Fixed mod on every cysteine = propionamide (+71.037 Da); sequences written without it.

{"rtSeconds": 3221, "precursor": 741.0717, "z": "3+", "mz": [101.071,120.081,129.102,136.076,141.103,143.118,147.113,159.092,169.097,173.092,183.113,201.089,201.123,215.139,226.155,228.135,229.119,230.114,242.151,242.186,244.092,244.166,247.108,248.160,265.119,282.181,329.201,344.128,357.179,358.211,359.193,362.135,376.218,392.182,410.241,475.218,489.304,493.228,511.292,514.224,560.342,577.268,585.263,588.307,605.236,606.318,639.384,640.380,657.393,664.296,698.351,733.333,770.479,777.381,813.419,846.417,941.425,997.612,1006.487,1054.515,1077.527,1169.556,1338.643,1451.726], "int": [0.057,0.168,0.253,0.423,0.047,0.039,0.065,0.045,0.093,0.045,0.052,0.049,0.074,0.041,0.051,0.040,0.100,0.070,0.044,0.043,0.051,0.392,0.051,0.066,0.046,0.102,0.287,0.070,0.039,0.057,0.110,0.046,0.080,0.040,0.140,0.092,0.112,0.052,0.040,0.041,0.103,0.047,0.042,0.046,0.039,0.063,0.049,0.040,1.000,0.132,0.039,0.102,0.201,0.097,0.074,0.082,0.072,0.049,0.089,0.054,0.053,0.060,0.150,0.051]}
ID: LDYTLKPMDFGGIIPALQTK (99%)
Modifications: none | Calculated mass: 2220.1864 Da | Mass error: +3.1 ppm | Share of listed intensity explained: 73% | Precursor neutral mass: 2220.193 Da | Residues whose order the peaks leave open: L1-D2, K6-D9
Peak annotations:
101.071 imm. Q
120.081 imm. F
129.102 y1-18
136.076 imm. Y
141.103 int(PA-28)
147.113 y1
169.097 int(PA)
201.123 a2
215.139 int(TL)
226.155 int(KP)
228.135 int(GGI)
229.119 b2
230.114 int(QT)
242.151 int(LQ)
242.186 int(LK)
247.108 int(YT-18)
248.160 y2
265.119 int(YT)
282.181 int(IPA)
329.201 y6(2+)
344.128 int(PMD)
358.211 y3-18
359.193 y3-17
376.218 y3
392.182 b3
410.241 int(PALQ)
475.218 b4-18
489.304 y4
493.228 b4
511.292 int(PALQT)
560.342 y5
588.307 b5-18
605.236 int(PMDFGG)
606.318 b5
639.384 y6-18
657.393 y6
770.479 y7
997.612 y10
1077.527 b9
1338.643 b12
1451.726 b13

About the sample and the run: The protease here was trypsin. The instrument used was Q Exactive.